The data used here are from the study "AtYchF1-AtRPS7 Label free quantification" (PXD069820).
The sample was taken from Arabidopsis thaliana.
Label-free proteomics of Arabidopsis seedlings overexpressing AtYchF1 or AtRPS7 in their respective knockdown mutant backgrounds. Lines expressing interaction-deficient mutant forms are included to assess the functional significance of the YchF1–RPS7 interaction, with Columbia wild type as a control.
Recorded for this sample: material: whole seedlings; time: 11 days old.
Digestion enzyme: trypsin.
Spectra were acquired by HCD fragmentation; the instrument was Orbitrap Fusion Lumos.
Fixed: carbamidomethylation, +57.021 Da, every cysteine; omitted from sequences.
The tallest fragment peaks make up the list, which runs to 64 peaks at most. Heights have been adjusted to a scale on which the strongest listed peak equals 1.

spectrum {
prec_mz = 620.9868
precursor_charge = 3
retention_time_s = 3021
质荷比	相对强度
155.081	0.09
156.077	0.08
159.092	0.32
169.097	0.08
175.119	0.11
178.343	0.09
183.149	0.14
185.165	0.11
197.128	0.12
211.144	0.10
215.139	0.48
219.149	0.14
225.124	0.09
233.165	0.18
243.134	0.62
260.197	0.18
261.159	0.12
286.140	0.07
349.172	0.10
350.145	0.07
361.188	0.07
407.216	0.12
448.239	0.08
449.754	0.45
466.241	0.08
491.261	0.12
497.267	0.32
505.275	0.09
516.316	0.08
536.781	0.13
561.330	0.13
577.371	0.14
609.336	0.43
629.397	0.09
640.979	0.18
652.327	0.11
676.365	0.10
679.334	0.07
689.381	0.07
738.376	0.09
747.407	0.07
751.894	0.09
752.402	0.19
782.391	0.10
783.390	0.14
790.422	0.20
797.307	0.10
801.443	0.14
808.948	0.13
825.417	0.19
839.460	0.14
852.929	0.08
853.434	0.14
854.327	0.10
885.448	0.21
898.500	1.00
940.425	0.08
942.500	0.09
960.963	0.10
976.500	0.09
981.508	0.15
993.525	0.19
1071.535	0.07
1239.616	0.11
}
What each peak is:
159.092 → imm. W
260.197 → y2
609.336 → y5
738.376 → y6
790.422 → b8
852.929 → y15^2+
853.434 → y15^2+ iso1
885.448 → y7
976.500 → b9
1071.535 → y8
1239.616 → y10
Ranking:
1. (+43.01)-IGIAHSPAWFEPHDLK 0.35
Measured neutral mass: 1859.939 Da